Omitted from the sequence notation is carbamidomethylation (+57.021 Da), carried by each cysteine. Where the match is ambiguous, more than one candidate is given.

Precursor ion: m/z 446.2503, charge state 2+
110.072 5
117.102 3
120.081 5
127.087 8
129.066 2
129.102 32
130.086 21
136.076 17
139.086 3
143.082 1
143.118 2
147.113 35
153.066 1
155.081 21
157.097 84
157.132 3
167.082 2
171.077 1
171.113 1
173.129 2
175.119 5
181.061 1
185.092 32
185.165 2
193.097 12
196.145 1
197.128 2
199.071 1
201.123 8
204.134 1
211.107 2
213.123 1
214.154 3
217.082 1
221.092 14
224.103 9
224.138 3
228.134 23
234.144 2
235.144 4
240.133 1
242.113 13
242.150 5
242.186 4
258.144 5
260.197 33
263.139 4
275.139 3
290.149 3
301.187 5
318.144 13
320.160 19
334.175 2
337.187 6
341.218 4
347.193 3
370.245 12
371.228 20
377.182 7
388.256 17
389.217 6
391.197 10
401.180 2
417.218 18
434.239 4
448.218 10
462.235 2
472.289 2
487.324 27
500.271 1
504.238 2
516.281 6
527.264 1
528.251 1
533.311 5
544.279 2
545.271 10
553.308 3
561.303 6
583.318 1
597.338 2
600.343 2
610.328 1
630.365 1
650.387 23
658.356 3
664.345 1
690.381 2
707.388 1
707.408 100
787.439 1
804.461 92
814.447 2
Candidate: SPGYVQLK, secure, 99%
Modified residues: none; Elemental formula: C41H66N10O12; Theoretical neutral mass: 890.4862 Da; Error: -0.1 ppm; Explained intensity: 81%; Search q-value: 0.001; Neutral mass: 890.486 Da
Annotation: y6 = 707.408, y7 = 804.461, a2 = 157.097, y1 = 147.113, y2 = 260.197, y1-H2O = 129.102, b2 = 185.092, y4 = 487.324, y5 = 650.387, int VQ = 228.134, int PG = 155.081, y1-NH3 = 130.086, y3-NH3 = 371.228, int GYV = 320.160, Imm-Y = 136.076, y3 = 388.256, int GY = 221.092, int PGY = 318.144, b3 = 242.113, int GY-CO = 193.097, y3-H2O = 370.245, int YVQ = 391.197, int GYVQ = 448.218, int PGYVQ = 545.271, b3-H2O = 224.103, int PG-CO = 127.087, int QL = 242.150, y2-H2O = 242.186, int YV-CO = 235.144, int VQL = 341.218, int YV = 263.139, int QL-CO = 214.154, int PGYVQL = 658.356, y6-NH3 = 690.381, b2-H2O = 167.082, y7-NH3 = 787.439

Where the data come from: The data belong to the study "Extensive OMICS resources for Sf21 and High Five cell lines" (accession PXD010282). The study's record names Spodoptera frugiperda and Trichoplusia ni. Sample conditions: strain: Sf21; material: cells; extract: tryptic peptides, high pH reversed-phase prefractionated; method: MaxQuant Andromeda peak list, HCD FTMS. Proteins were cut into peptides with trypsin. Note that fragments of known charge are reported as if singly charged.